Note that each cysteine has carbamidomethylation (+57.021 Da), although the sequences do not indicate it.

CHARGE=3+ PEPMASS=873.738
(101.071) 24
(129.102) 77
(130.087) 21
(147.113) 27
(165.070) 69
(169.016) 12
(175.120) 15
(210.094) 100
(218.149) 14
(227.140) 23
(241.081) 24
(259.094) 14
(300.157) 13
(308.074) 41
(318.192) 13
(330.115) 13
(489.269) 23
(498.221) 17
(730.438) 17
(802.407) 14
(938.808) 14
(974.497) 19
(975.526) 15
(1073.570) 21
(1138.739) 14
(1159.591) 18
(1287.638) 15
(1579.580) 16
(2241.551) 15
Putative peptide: M[Oxidation]CSFM[Oxidation]SDDKLDALVDELKAEAAK
Assignment confidence: very likely, 90%
Calculated mass: 2618.1914 Da; Intensity explained: 38%; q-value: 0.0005; Organism: Cupriavidus necator; Order not shown by the fragments: M1-C2, S3-L13, D15-E16, L17-K18, A19-A21
Peaks accounted for: 147.113 is y1+; 218.149 is y2+; 489.269 is y5+; 730.438 is y7+; 974.497 is y9+; 1073.570 is y10+; 308.074 is b2+; 129.102 is y1-H2O+; 130.087 is y1-NH3+; 300.157 is internal LDA

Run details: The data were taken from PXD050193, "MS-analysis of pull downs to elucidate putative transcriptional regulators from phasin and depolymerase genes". Taxonomy: Cupriavidus necator H16. Conditions of this sample: strain: Re2058/pCB113 (derived from H16); material: promoter pull-down eluate from crude protein extract; medium: mineral salts medium with canola oil and urea; treatment: promoter DNA pull-down. Enzyme used for proteolysis: trypsin. Acquisition was done on Q Exactive HF. Peaks come from MaxQuant's processed lists, in which most multiply charged fragments are given as 1+.